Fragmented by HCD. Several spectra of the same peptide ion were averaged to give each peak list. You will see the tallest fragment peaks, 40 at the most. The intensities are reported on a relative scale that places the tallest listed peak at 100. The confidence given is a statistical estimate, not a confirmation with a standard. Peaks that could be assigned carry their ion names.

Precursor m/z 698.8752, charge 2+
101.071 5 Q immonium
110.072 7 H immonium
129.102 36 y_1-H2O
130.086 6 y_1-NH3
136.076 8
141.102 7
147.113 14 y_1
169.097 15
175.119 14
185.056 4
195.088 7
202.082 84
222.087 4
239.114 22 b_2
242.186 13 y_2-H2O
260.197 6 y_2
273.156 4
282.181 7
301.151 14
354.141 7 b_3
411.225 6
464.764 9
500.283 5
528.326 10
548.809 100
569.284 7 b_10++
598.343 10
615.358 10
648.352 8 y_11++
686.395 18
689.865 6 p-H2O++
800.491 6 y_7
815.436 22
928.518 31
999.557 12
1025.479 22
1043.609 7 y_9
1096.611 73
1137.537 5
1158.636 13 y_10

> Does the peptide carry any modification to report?
Yes, this peptide carries deamidation on N4.

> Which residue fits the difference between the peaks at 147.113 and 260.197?
Spacing 113.084 -> leucine or isoleucine (L/I), residue mass 113.084.

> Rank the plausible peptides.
{"THDN(deam)KLQVEAIK": "99%"}

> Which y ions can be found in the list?
y1, y2, y7, y9, y10 and y11.

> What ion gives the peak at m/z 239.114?
The signal at m/z 239.114 corresponds to b_2, namely the first 2 residues (TH), charge 1+.